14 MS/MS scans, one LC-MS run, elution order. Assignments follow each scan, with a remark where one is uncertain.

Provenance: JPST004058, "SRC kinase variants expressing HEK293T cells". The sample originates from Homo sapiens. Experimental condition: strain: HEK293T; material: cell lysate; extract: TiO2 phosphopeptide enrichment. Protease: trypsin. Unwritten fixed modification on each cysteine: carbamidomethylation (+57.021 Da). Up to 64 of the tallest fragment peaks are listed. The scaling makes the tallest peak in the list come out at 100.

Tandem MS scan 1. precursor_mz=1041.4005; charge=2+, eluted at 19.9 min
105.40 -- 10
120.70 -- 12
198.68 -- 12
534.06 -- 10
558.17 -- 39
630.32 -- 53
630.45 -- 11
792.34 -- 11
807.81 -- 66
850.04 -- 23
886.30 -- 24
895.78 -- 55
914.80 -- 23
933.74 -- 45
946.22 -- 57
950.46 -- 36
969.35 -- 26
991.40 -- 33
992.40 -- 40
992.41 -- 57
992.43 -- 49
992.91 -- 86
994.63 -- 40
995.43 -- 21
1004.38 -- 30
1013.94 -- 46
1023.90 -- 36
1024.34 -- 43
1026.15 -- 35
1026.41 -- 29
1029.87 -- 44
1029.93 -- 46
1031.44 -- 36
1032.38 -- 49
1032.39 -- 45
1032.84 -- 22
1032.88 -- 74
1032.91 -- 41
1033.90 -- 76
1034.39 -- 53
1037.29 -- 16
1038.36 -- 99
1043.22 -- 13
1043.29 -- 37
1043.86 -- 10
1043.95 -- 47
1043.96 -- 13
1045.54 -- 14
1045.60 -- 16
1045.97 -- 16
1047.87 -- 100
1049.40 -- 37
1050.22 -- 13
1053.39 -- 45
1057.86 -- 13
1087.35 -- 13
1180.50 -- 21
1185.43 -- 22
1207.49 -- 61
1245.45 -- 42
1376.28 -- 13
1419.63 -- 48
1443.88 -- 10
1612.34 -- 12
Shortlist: {"S(ph)HSPSSPDPDTPS(ph)PVGDSR": "about even", "S(ph)HSPSSPDPDT(ph)PSPVGDSR": "less likely"}
Same sequence; the site is what is uncertain.
Explained peaks, assuming the first: b(5)-18 (558.17) | y(6) (630.32) | prec-98^2 (992.41) | prec-98^2 iso1 (992.91) | y(9) (995.43) | prec-18^2 (1032.39) | prec-17^2 (1032.88) | b(10) (1087.35) | y(11) (1207.49)

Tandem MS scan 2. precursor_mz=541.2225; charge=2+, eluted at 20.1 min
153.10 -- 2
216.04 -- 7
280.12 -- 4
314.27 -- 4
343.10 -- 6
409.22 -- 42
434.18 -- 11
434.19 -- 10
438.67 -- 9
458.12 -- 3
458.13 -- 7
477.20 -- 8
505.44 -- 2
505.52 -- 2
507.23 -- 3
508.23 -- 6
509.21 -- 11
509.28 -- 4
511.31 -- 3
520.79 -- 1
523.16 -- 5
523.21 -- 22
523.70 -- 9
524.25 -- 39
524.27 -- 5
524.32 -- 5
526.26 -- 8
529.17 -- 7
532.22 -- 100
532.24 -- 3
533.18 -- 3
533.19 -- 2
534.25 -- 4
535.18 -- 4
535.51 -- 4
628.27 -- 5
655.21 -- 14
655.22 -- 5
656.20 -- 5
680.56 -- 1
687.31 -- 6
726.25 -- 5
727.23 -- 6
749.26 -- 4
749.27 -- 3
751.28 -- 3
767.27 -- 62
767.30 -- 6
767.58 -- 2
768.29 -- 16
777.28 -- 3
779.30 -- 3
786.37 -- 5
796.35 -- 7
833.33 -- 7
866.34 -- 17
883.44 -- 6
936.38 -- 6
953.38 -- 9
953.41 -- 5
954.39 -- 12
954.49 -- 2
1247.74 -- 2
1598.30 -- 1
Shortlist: {"QSVY(ph)DAYR": "almost certain"}
PTMs: phosphorylation on Y4
Monoisotopic mass: 1080.4277 Da
Explained intensity: 57%
Backbone bonds with an ion: 5 of 7
Species: Homo sapiens
Explained peaks: imm Y(ph) (216.04) | int(VY(ph)) (343.10) | y(3) (409.22) | int(VY(ph)D) (458.13) | y(7)^2 (477.20) | y(4)-17 (507.23) | y(4) (524.25) | int(VY(ph)DA) (529.17) | prec-18^2 (532.22) | b(5)-18 (655.21) | b(5)-17 (656.20) | b(6)-18 (726.25) | b(6)-17 (727.23) | y(5)-18 (749.27) | y(5) (767.27) | y(6) (866.34) | y(7) (953.38)

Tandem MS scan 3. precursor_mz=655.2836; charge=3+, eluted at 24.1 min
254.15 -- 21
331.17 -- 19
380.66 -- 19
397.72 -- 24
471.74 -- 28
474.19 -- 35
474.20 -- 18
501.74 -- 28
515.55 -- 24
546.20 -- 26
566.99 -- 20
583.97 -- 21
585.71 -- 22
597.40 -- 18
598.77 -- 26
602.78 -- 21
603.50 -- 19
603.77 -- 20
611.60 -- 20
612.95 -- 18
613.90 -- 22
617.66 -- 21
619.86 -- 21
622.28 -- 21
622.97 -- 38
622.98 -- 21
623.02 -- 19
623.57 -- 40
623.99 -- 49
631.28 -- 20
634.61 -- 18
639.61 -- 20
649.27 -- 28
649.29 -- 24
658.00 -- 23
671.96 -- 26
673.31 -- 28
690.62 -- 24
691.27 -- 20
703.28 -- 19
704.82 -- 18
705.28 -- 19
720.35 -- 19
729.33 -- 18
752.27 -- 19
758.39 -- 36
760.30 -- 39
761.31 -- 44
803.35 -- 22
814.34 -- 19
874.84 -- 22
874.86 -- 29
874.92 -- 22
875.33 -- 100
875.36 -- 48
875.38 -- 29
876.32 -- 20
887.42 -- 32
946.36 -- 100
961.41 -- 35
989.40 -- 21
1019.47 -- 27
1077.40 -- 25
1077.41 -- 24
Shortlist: {"SKPGAAM(ox)VEMADGY(ph)AVDR": "highly likely"}
PTMs: oxidation on M7 and phosphorylation on Y14
Monoisotopic mass: 1962.8217 Da
Explained intensity: 31%
Backbone bonds with an ion: 7 of 17
Species: Homo sapiens
Explained peaks: y(6)^2 (380.66) | b(12)^2 (602.78) | b(13)-18^2 (622.28) | b(13)^2 (631.28) | prec-18^3 (649.27) | y(5) (703.28) | b(8) (758.39) | y(6) (760.30) | y(16)^2 (874.86) | y(7) (875.33) | y(16)^2 iso1 (875.36) | b(9) (887.42) | y(8) (946.36) | y(9) (1077.41)

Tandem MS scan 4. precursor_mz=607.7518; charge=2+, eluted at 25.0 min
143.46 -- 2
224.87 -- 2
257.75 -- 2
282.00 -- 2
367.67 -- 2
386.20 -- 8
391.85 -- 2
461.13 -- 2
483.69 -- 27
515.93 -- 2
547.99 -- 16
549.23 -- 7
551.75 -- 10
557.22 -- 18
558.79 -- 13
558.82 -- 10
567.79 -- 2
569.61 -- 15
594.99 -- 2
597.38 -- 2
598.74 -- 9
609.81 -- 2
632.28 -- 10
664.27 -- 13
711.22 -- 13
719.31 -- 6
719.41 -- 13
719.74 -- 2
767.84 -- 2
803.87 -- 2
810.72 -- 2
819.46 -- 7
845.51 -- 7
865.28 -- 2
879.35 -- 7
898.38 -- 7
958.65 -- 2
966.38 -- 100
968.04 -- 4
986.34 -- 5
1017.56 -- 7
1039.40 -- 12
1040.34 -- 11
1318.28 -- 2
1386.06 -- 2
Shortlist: {"TFSCSY(ph)TLR": "almost certain"}
PTMs: phosphorylation on Y6
Monoisotopic mass: 1213.4839 Da
Explained intensity: 45%
Backbone bonds with an ion: 5 of 8
Species: Homo sapiens
Explained peaks: y(7)^2 (483.69) | y(8)^2 (557.22) | prec-18^2 (598.74) | y(4) (632.28) | y(5) (719.31) | y(6) (879.35) | y(7) (966.38)

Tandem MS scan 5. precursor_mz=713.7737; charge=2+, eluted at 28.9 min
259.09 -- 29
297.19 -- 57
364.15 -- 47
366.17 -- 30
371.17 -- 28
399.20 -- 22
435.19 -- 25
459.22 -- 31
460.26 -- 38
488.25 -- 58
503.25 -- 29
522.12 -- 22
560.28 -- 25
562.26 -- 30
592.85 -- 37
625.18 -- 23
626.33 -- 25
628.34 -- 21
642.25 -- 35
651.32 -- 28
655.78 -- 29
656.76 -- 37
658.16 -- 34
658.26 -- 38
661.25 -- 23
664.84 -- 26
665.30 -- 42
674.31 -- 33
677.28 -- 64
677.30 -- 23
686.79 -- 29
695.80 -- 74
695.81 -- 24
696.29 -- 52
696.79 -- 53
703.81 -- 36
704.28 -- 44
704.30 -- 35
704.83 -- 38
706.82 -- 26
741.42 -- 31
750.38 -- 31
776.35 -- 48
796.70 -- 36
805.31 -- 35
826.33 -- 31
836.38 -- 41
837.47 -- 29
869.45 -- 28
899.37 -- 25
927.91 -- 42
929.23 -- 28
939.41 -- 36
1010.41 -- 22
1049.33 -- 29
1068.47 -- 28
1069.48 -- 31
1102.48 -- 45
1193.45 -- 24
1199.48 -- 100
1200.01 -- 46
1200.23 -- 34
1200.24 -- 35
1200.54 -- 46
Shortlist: {"SFEEEFGTAS(ph)DK": "more likely than not", "SFEEEFGT(ph)ASDK": "less likely"}
Same sequence; the site is what is uncertain.
Species: Homo sapiens
Explained peaks, assuming the first: b(3) (364.15) | y(5)-98 (503.25) | y(6) (658.26) | y(11)-18^2 (661.25) | y(7) (805.31) | b(7) (826.33) | y(8)-98 (836.38)
Looks chimeric with: GPGLYYVDSEGNR, charge 2, m/z 713.83; its peaks: b(5) (488.25) | y(5) (562.26) | b(6) (651.32) | y(6) (677.28) | b(7) (750.38) | y(7) (776.35) | y(8) (939.41) | y(9) (1102.48)

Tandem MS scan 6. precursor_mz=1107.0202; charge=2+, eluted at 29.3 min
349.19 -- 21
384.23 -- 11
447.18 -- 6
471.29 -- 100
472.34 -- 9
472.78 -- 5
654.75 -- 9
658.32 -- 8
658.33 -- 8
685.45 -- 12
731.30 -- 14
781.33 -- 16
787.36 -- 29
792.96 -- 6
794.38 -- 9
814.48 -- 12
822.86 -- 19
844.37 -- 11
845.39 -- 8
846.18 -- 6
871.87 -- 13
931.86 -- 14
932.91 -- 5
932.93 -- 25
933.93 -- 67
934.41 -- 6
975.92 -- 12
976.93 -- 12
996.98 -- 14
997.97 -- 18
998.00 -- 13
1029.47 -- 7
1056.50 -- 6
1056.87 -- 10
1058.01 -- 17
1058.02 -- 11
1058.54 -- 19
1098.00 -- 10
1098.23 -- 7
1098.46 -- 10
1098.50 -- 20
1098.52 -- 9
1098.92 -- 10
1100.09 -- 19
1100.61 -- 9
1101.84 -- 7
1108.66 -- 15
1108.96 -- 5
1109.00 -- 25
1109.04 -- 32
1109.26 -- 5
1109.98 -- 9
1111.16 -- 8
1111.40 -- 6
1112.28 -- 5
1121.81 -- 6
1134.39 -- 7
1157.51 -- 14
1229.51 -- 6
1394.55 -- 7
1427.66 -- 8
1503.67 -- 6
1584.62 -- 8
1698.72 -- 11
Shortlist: {"GYKPPDEGPSEY(ph)QTIPLNK": "highly likely", "GYKPPDEGPSEYQT(ph)IPLNK": "less likely"}
Same sequence; the site is what is uncertain.
PTMs: phosphorylation on Y12
Monoisotopic mass: 2212.0089 Da
Explained intensity: 34%
Backbone bonds with an ion: 8 of 18
Species: Homo sapiens
Explained peaks, assuming the first: b(3) (349.19) | y(4) (471.29) | b(6) (658.32) | b(7) (787.36) | b(8) (844.37) | b(15)^2 (871.87) | y(16)^2 (932.93) | b(17)^2 (976.93) | y(17)^2 (996.98) | y(8) (1056.50) | prec-98^2 (1058.02) | prec-18^2 (1098.00) | prec-17^2 (1098.50) | b(11) (1157.51)

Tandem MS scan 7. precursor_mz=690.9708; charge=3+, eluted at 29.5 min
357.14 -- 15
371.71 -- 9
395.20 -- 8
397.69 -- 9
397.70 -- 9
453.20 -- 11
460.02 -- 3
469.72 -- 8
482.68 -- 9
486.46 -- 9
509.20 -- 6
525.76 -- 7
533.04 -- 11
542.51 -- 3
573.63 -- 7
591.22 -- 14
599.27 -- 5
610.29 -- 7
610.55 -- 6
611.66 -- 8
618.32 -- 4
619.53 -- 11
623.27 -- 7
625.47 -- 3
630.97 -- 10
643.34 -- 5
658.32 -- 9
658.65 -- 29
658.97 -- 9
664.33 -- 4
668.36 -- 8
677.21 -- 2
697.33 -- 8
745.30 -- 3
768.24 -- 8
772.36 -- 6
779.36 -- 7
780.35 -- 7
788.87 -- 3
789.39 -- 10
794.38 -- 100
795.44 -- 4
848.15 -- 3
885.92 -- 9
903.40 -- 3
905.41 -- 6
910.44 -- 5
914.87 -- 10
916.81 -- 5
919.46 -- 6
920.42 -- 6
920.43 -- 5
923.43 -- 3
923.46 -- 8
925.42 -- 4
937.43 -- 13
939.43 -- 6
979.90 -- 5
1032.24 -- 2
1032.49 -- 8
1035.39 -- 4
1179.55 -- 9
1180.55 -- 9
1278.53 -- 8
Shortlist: {"T(ph)PTDPGLDSALEPSGDPHGK": "about even", "TPTDPGLDS(ph)ALEPSGDPHGK": "less likely", "TPT(ph)DPGLDSALEPSGDPHGK": "less likely"}
Same sequence; the site is what is uncertain.
Species: Homo sapiens
Explained peaks, assuming the first: int(PSGD) (357.14) | y(8)^2 (397.70) | y(9)-18^2 (453.20) | y(6) (610.29) | prec-98^3 (658.32) | b(7)-98 (664.33) | y(7) (697.33) | b(8)-98 (779.36) | y(16)^2 (788.87) | y(8) (794.38) | y(9)-18 (905.41) | y(9) (923.43) | b(10)-98 (937.43) | b(10) (1035.39) | b(12)-98 (1179.55) | b(12)-98 iso1 (1180.55)

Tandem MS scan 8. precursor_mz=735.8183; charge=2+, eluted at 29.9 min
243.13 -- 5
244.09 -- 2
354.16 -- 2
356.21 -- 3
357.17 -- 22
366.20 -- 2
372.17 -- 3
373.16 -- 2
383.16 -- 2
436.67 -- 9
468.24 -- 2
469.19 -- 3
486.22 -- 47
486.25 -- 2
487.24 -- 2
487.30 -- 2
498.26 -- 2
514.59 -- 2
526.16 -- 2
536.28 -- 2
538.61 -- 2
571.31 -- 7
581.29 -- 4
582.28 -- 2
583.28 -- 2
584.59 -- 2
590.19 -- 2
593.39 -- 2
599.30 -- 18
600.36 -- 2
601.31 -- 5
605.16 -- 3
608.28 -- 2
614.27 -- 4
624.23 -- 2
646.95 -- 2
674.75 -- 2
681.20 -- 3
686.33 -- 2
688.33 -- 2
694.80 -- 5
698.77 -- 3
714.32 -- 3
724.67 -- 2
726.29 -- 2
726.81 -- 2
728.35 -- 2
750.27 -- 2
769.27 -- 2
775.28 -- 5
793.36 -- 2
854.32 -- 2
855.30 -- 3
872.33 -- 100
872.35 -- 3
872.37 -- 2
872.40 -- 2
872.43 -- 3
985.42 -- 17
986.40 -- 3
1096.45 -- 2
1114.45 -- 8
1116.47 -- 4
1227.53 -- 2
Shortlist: {"NELEIPGQY(ph)DGR": "almost certain"}
PTMs: phosphorylation on Y9
Monoisotopic mass: 1469.6188 Da
Explained intensity: 73%
Backbone bonds with an ion: 6 of 11
Species: Homo sapiens
Explained peaks: int(EL) (243.13) | b(2) (244.09) | b(3) (357.17) | int(ELE) (372.17) | y(7)^2 (436.67) | b(4)-17 (469.19) | b(4) (486.22) | a(5) (571.31) | b(5)-18 (581.29) | b(5)-17 (582.28) | y(4) (590.19) | b(5) (599.30) | y(10)^2 (614.27) | prec-18^2 (726.81) | y(6) (775.28) | y(7)-18 (854.32) | y(7)-17 (855.30) | y(7) (872.33) | y(8) (985.42) | y(9)-18 (1096.45) | y(9) (1114.45) | y(10) (1227.53)

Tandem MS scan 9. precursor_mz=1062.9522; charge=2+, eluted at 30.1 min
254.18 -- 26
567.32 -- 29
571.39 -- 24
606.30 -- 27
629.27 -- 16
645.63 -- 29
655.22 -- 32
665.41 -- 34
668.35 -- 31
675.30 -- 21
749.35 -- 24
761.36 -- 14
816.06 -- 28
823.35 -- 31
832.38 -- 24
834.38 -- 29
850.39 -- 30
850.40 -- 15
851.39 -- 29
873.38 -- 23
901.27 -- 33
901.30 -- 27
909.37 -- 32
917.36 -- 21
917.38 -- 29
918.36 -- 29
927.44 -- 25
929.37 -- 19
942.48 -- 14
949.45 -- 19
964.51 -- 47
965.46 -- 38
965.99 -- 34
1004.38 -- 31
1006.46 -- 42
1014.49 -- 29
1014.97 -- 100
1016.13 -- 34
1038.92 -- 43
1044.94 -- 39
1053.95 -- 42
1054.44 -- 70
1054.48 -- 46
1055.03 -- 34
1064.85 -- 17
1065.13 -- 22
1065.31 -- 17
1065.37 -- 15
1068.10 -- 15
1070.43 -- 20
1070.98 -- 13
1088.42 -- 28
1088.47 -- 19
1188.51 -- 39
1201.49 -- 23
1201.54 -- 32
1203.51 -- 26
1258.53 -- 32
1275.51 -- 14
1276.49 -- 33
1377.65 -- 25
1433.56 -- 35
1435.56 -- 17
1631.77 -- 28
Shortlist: {"ASEQIYGTPSSSPY(ph)ECLR": "highly likely"}
PTMs: phosphorylation on Y14
Monoisotopic mass: 2123.8871 Da
Explained intensity: 17%
Backbone bonds with an ion: 5 of 17
Species: Homo sapiens
Explained peaks: b(6)-17 (675.30) | b(7) (749.35) | b(8)-18 (832.38) | b(8) (850.39) | y(6) (917.36) | y(7) (1004.38) | prec-18^2 (1053.95) | prec-17^2 (1054.44) | y(10) (1275.51) | y(12) (1433.56)

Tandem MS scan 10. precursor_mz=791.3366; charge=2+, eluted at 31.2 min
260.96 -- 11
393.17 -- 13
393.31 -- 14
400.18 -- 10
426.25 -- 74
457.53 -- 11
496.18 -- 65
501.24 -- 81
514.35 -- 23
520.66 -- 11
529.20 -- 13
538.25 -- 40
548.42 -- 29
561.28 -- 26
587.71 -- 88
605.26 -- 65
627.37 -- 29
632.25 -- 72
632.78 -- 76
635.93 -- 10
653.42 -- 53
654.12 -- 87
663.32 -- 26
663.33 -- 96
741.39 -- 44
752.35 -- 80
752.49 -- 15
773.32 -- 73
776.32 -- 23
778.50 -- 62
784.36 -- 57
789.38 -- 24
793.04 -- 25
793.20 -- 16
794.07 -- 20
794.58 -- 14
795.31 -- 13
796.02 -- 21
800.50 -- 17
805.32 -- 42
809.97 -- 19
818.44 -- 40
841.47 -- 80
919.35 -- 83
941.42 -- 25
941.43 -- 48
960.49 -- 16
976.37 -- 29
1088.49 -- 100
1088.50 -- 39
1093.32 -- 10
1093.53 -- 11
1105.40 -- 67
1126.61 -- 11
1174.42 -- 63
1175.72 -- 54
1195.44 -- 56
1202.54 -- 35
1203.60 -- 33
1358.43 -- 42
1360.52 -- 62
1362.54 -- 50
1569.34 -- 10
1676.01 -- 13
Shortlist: {"HY(ph)LFYDGESVSGK": "more likely than not", "HYLFY(ph)DGESVSGK": "less likely"}
Same sequence; the site is what is uncertain.
Species: Homo sapiens
Explained peaks, assuming the first: b(9)-18^2 (587.71) | y(7) (663.33) | b(6) (919.35) | y(9) (941.42) | b(7) (976.37) | y(10) (1088.49) | b(8) (1105.40) | b(9)-18 (1174.42) | b(11)-18 (1360.52)

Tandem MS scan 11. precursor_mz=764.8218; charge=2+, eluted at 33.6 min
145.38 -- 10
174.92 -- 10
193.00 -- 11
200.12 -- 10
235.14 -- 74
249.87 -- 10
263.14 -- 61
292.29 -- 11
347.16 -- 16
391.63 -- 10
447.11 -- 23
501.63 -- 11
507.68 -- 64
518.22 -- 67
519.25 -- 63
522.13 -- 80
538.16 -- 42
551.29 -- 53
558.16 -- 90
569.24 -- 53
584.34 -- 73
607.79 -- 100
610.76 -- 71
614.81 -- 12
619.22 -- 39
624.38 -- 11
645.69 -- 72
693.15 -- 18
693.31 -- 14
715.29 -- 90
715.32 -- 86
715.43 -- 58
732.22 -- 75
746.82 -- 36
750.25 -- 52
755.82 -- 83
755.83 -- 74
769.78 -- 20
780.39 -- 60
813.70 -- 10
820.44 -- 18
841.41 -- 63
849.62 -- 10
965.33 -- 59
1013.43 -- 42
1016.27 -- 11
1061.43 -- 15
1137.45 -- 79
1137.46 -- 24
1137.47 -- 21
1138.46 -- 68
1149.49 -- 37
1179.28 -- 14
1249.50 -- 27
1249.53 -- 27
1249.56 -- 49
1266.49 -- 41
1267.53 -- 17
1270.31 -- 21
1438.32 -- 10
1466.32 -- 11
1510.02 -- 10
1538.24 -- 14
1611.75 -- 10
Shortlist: {"VYENY(ph)SFEELR": "highly likely"}
PTMs: phosphorylation on Y5
Monoisotopic mass: 1527.6283 Da
Explained intensity: 26%
Backbone bonds with an ion: 4 of 10
Species: Homo sapiens
Explained peaks: a(2) (235.14) | b(2) (263.14) | y(8)^2 (569.24) | y(10)^2 (715.29) | b(5)-17 (732.22) | prec-18^2 (755.82) | y(6) (780.39) | b(7)-18 (965.33) | y(8) (1137.46) | y(9)-17 (1249.50) | y(9) (1266.49)

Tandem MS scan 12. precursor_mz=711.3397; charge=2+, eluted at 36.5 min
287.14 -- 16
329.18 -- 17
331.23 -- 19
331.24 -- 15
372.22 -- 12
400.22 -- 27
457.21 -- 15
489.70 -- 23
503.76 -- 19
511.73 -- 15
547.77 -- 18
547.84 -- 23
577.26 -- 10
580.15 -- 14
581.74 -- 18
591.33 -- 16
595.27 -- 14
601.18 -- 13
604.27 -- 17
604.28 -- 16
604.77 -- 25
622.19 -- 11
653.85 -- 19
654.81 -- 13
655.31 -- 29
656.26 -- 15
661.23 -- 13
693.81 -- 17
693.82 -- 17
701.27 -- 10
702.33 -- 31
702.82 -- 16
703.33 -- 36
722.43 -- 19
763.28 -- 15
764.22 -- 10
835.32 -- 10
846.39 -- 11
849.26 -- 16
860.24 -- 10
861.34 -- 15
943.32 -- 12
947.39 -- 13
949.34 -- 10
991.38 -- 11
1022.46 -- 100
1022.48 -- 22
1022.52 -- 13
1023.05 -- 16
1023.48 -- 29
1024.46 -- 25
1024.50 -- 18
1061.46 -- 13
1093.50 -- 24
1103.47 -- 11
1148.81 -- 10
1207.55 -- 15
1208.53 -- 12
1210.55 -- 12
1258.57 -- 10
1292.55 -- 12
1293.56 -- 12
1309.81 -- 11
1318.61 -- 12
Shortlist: {"LTNAGY(ph)DYLALK": "more likely than not", "LTNAGYDY(ph)LALK": "less likely"}
Same sequence; the site is what is uncertain.
Species: Homo sapiens
Explained peaks, assuming the first: b(3) (329.18) | y(3) (331.24) | b(4) (400.22) | y(8)^2 (511.73) | y(10)-18^2 (595.27) | y(10)^2 (604.27) | y(11)^2 (654.81) | prec-18^2 (702.33) | prec-17^2 (702.82) | y(8) (1022.46) | y(9) (1093.50) | y(10) (1207.55)

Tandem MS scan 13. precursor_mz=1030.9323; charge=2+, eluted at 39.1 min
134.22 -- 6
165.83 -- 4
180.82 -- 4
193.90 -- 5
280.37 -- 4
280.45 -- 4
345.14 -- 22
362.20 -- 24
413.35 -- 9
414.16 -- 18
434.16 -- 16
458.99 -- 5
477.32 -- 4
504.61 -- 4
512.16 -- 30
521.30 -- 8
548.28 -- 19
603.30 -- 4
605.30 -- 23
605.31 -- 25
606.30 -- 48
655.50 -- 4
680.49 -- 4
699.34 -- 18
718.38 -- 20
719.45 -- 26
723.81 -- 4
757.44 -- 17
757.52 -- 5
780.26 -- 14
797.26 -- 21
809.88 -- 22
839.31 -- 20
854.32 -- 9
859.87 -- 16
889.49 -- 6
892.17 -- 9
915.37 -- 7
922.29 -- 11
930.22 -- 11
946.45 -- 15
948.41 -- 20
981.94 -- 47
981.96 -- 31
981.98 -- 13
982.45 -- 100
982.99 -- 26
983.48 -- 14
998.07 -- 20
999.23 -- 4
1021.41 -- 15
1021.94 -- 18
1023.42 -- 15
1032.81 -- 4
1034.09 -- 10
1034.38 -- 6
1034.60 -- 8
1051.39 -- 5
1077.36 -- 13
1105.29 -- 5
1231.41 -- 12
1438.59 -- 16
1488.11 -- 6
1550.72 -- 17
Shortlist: {"DTQS(ph)PSTCSEGLLGWSQK": "more likely than not", "DTQSPSTCS(ph)EGLLGWSQK": "less likely"}
Same sequence; the site is what is uncertain.
Species: Homo sapiens
Explained peaks, assuming the first: b(3) (345.14) | y(3) (362.20) | b(4)-98 (414.16) | y(4) (548.28) | y(5) (605.31) | y(6) (718.38) | b(7) (797.26) | y(15)-98^2 (809.88) | prec-98^2 (981.94) | prec-98^2 iso1 (982.45) | prec-18^2 (1021.94)

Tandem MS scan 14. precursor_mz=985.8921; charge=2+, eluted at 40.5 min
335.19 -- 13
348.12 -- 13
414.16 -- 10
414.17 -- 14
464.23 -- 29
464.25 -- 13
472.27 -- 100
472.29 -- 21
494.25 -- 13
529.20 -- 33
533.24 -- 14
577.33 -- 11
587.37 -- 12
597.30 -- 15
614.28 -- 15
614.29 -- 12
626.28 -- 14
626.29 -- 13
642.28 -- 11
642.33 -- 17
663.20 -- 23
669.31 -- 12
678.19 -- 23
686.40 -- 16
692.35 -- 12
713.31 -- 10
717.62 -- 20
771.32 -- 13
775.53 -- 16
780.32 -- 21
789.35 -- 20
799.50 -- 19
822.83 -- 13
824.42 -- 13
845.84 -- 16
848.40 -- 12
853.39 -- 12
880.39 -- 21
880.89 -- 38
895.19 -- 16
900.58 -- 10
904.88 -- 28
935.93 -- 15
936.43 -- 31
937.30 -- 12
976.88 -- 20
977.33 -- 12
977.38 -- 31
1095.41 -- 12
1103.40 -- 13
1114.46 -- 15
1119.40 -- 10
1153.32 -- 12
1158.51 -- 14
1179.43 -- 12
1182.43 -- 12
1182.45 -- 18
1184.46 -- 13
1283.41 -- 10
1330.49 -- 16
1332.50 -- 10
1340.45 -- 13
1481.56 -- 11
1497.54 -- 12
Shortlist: {"YYSDLFSY(ph)CDIESTK": "almost certain"}
PTMs: phosphorylation on Y8
Monoisotopic mass: 1969.7693 Da
Explained intensity: 23%
Backbone bonds with an ion: 11 of 14
Species: Homo sapiens
Explained peaks: y(3) (335.19) | b(3) (414.17) | y(4) (464.23) | b(4) (529.20) | y(5) (577.33) | b(5) (642.28) | y(6) (692.35) | b(6)-18 (771.32) | b(6) (789.35) | y(13)^2 (822.83) | prec-18^2 (976.88) | prec-17^2 (977.38) | y(8) (1095.41) | b(8) (1119.40) | y(9) (1182.43)